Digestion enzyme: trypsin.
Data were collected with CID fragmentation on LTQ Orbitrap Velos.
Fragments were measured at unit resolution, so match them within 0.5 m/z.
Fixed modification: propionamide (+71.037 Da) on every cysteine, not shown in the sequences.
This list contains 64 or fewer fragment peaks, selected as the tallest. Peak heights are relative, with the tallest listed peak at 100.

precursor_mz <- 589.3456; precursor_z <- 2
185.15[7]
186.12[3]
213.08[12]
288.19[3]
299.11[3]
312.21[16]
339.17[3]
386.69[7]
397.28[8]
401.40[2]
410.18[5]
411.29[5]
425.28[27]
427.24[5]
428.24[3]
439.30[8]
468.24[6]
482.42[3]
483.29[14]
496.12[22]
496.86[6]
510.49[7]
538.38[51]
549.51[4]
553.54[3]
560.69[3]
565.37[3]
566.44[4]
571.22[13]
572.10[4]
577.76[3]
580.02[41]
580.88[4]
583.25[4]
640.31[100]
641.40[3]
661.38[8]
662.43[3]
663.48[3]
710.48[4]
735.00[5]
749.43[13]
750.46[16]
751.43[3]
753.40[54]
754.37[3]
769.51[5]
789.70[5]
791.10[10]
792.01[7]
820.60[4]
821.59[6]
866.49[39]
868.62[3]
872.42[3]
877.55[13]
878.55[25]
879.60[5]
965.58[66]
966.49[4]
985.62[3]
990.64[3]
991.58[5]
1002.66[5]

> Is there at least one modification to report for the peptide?
No, there is none to report.

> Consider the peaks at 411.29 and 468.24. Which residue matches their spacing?
The interval measures 56.95 and matches glycine (G), residue mass 57.02.

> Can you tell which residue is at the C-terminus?
Residue: lysine (K).

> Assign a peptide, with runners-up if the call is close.
LVVLIGDGTYK
Posterior probability: 99%

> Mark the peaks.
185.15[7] [a2]
186.12[3] [?]
213.08[12] [b2]
288.19[3] [?]
299.11[3] [?]
312.21[16] [b3]
339.17[3] [?]
386.69[7] [?]
397.28[8] [a4]
401.40[2] [?]
410.18[5] [?]
411.29[5] [y3]
425.28[27] [b4]
427.24[5] [?]
428.24[3] [?]
439.30[8] [?]
468.24[6] [y4]
482.42[3] [?]
483.29[14] [y9^2]
496.12[22] [?]
496.86[6] [?]
510.49[7] [?]
538.38[51] [b5]
549.51[4] [?]
553.54[3] [?]
560.69[3] [?]
565.37[3] [?]
566.44[4] [?]
571.22[13] [?]
572.10[4] [?]
577.76[3] [?]
580.02[41] [p-H2O^2]
580.88[4] [?]
583.25[4] [y5]
640.31[100] [y6]
641.40[3] [y6 M+1]
661.38[8] [?]
662.43[3] [?]
663.48[3] [?]
710.48[4] [b7]
735.00[5] [?]
749.43[13] [b8-H2O]
750.46[16] [b8-NH3]
751.43[3] [b8-NH3 M+1]
753.40[54] [y7]
754.37[3] [y7 M+1]
769.51[5] [?]
789.70[5] [?]
791.10[10] [?]
792.01[7] [?]
820.60[4] [?]
821.59[6] [?]
866.49[39] [y8]
868.62[3] [b9]
872.42[3] [?]
877.55[13] [?]
878.55[25] [?]
879.60[5] [?]
965.58[66] [y9]
966.49[4] [y9 M+1]
985.62[3] [?]
990.64[3] [?]
991.58[5] [?]
1002.66[5] [?]

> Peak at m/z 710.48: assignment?
m/z 710.48 is b7: the first 7 residues (LVVLIGD), charge 1+.